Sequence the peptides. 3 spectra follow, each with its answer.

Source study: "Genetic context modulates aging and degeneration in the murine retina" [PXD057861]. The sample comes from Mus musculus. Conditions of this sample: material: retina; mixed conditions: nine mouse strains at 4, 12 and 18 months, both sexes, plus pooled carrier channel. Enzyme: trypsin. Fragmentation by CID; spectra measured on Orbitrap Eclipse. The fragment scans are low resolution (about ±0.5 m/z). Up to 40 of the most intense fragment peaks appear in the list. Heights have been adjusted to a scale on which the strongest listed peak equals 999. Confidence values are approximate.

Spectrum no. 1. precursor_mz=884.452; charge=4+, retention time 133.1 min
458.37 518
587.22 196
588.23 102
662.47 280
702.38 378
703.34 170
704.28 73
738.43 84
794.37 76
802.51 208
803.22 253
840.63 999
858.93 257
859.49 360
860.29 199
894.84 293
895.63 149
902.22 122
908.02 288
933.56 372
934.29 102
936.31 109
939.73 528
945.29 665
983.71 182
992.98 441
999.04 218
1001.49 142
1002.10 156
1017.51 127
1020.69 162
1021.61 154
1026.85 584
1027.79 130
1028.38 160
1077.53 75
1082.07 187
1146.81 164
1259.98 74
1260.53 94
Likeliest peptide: (tmtpro)-YPNK(tmtpro)YESIIATLC(cam)ENLDSLDEPDAR
Confidence: very likely, 90%
Calculated mass: 3533.7845 Da | Matched intensity: 37% | Source protein: AP-2 complex subunit beta (Ap2b1, Q9DBG3) | Location: 421-445 | Taxon: Mus musculus | Measured neutral mass: 3533.779 Da
Ion assignments: 458.37 y4, 587.22 y5, 702.38 y6, 1017.51 y9, 802.51 b8²⁺, 859.49 b9²⁺, 894.84 b10²⁺, 945.29 b11²⁺, 1001.49 b12²⁺, 1082.07 b13²⁺, 1259.98 b16²⁺, 662.47 b3-NH3, 703.34 y6 isotope

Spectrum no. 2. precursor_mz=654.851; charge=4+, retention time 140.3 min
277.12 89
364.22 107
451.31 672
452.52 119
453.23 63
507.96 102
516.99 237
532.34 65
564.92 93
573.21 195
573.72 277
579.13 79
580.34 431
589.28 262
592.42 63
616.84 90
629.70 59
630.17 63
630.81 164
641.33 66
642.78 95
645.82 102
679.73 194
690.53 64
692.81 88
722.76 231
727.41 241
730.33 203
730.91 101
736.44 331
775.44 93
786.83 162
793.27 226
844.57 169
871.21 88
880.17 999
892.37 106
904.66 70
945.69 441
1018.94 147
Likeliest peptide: (tmtpro)-NLDQEQLSQVLDAMFEK(tmtpro)
Confidence: near certain, 99%
Calculated mass: 2615.3762 Da | Matched intensity: 65% | Source protein: cAMP-dependent protein kinase type II-alpha regulatory subunit (Prkar2a, P12367) | Location: 139-155 | Taxon: Mus musculus | Measured neutral mass: 2615.375 Da
Ion assignments: 451.31 y1, 580.34 y2, 727.41 y3, 364.22 y3²⁺, 692.81 y9²⁺, 736.44 y10²⁺, 793.27 y11²⁺, 532.34 b2, 775.44 b4, 904.66 b5, 516.99 b6²⁺, 616.84 b8²⁺, 730.33 b10²⁺, 786.83 b11²⁺, 844.57 b12²⁺, 880.17 b13²⁺, 945.69 b14²⁺, 1018.94 b15²⁺, 871.21 b13-H2O²⁺

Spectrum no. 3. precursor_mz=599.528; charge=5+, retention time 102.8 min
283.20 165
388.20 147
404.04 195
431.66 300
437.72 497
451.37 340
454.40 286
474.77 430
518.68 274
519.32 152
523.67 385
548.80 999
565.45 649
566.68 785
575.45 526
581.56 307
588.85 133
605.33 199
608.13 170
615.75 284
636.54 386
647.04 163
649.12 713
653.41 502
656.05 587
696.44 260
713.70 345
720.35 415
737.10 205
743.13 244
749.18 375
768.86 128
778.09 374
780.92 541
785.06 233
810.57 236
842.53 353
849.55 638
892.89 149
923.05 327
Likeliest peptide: (tmtpro)-EDDK(tmtpro)LTEEEFIEGTLANK(tmtpro)
Confidence: near certain, 99%
Calculated mass: 2992.6062 Da | Matched intensity: 50% | Source protein: Recoverin (Rcvrn, P34057) | Location: 163-180 | Taxon: Mus musculus | Measured neutral mass: 2992.604 Da
Ion assignments: 451.37 y1, 565.45 y2, 283.20 y2²⁺, 636.54 y3, 454.40 y6²⁺, 649.12 y9²⁺, 713.70 y10²⁺, 778.09 y11²⁺, 842.53 y12²⁺, 892.89 y13²⁺, 548.80 b4²⁺, 605.33 b5²⁺, 656.05 b6²⁺, 720.35 b7²⁺, 785.06 b8²⁺, 849.55 b9²⁺, 923.05 b10²⁺